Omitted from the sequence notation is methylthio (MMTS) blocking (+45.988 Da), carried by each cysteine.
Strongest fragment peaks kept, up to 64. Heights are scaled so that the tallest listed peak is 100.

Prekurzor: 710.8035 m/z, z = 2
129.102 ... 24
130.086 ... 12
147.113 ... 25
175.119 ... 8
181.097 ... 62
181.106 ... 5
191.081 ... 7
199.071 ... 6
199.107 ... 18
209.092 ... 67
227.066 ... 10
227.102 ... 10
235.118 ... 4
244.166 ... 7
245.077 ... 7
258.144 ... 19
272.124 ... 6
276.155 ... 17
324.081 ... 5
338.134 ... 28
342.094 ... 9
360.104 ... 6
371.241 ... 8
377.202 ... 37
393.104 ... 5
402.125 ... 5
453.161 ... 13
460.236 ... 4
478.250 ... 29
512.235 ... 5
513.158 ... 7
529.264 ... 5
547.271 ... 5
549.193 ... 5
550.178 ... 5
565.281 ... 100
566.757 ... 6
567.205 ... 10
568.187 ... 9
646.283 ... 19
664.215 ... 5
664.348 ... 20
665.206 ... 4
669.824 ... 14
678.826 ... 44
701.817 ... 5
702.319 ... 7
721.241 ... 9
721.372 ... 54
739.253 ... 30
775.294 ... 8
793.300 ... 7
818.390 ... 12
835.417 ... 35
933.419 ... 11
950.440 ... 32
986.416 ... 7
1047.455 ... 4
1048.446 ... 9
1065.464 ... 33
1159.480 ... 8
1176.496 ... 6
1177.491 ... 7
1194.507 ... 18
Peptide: EPEDDNGVSTTEK
Probability: 0.99
Modified residues: none | Theoretical neutral mass: 1419.6001 Da | Cleavages seen: 12 of 12 | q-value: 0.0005 | Protein match: Putative rRNA methyltransferase (AXG93_1774s1070, A0A176W1Q6) | Location: 586-598 | Neutral mass: 1419.592 Da | Order not fixed by the main ion series: none
Labelled peaks: y1 (147.113) | y2 (276.155) | y3 (377.202) | y4 (478.250) | y5 (565.281) | y6 (664.348) | y7 (721.372) | y8 (835.417) | y9 (950.440) | y10 (1065.464) | y11 (1194.507) | y12^2 (646.283) | b2 (227.102) | y1-H2O (129.102) | y1-NH3 (130.086) | y2-H2O (258.144) | y4-H2O (460.236) | y5-H2O (547.271) | y8-NH3 (818.390) | y9-NH3 (933.419) | y10-H2O (1047.455) | y10-NH3 (1048.446) | y11-H2O (1176.496) | y11-NH3 (1177.491) | b2-H2O (209.092) | b3-H2O (338.134) | b4-H2O (453.161) | b5-H2O (568.187) | b7-H2O (739.253) | a2 (199.107) | int(ED-H2O) (227.066) | int(ED) (245.077) | int(EDD-H2O) (342.094) | int(EDD) (360.104) | int(DDNG) (402.125)

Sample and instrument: Species: Marchantia polymorpha. Proteins were digested with trypsin. For these measurements the instrument was Orbitrap Exploris 480 and fragmentation was done by HCD.